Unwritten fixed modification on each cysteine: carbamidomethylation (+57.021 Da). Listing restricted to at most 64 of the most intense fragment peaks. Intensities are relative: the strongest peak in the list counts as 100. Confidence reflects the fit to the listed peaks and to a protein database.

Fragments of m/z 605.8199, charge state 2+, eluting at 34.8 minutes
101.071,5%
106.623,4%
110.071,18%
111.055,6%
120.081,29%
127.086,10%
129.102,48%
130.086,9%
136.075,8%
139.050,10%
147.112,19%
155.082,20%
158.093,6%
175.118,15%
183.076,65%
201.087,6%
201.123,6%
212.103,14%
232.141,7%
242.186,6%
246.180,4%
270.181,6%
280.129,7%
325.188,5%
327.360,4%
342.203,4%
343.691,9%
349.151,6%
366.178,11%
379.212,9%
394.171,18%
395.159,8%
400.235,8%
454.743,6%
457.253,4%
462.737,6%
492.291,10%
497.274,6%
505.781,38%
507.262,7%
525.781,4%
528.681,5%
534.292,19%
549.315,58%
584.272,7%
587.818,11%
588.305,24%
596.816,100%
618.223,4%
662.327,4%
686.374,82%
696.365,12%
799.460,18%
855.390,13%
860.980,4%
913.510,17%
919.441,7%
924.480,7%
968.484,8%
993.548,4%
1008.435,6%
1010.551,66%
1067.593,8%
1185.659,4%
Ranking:
1. (ac)-TGPNLHGLFGR (prob. 0.99)
Elemental formula: C54H83N17O15
Calculated mass: 1209.6255 Da
From protein: Cytochrome c (CYCS, P99999)
Position in protein: 29-39
Observed mass: 1209.625 Da
Labelled peaks: {"596.816": "prec-H2O++", "686.374": "y6", "1010.551": "y9", "183.076": "b2-H2O", "549.315": "y5", "505.781": "y9++", "120.081": "immonium F", "155.082": "internal GP", "534.292": "y10++", "394.171": "b4-H2O", "110.071": "immonium H", "799.460": "y7", "913.510": "y8", "175.118": "y1", "212.103": "internal PN", "492.291": "y4", "127.086": "internal GP-CO", "379.212": "y3", "343.691": "y6++", "1067.593": "y10", "400.235": "y7++", "395.159": "b4-NH3", "507.262": "b5-H2O", "232.141": "y2", "280.129": "b3-H2O", "158.093": "y1-NH3", "497.274": "y9-NH3++", "201.087": "b2", "325.188": "internal PNL", "525.781": "y10-NH3++", "662.327": "b6", "457.253": "y8++"}

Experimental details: The biological material was derived from Homo sapiens. Protease for the digest: trypsin. The spectra were recorded with HCD fragmentation.